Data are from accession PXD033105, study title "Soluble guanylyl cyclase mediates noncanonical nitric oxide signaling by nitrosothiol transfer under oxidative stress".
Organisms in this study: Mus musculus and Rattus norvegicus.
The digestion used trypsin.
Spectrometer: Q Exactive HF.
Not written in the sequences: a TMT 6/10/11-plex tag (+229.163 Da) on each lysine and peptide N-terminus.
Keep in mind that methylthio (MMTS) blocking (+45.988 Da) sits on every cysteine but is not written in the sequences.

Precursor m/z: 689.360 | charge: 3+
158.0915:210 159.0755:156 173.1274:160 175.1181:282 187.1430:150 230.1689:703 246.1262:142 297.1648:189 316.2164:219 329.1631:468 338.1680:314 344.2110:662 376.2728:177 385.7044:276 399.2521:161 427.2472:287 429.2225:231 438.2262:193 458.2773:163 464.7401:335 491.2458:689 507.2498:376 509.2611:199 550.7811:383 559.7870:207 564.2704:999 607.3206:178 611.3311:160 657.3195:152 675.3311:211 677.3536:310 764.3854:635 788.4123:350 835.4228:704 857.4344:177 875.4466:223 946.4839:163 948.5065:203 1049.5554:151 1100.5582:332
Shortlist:
* NM(ox)PSLSAATLASLGGTSSR (confident)
Modified residues: oxidation on M2
Formula: C82[13C]4H149N24[15N]O31S
Intensity explained: 68%
Backbone bonds with an ion: 14 of 18
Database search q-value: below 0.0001
Fragment ions:
158.0915 210 y1-NH3
159.0755 156 internal-SA
173.1274 160 unknown
175.1181 282 y1
187.1430 150 unknown
230.1689 703 cleaved tag
246.1262 142 unknown
297.1648 189 unknown
316.2164 219 a1
329.1631 468 unknown
338.1680 314 unknown
344.2110 662 b1
376.2728 177 unknown
385.7044 276 unknown
399.2521 161 unknown
427.2472 287 b2-CH4SO
429.2225 231 unknown
438.2262 193 unknown
458.2773 163 unknown
464.7401 335 unknown
491.2458 689 b2
507.2498 376 y5
509.2611 199 unknown
550.7811 383 unknown
559.7870 207 unknown
564.2704 999 y6
607.3206 178 unknown
611.3311 160 b4-CH4SO
657.3195 152 b4-H2O
675.3311 211 b4
677.3536 310 y7
764.3854 635 y8
788.4123 350 b5
835.4228 704 y9
857.4344 177 b6-H2O
875.4466 223 b6
946.4839 163 b7
948.5065 203 y10
1049.5554 151 y11
1100.5582 332 b9-H2O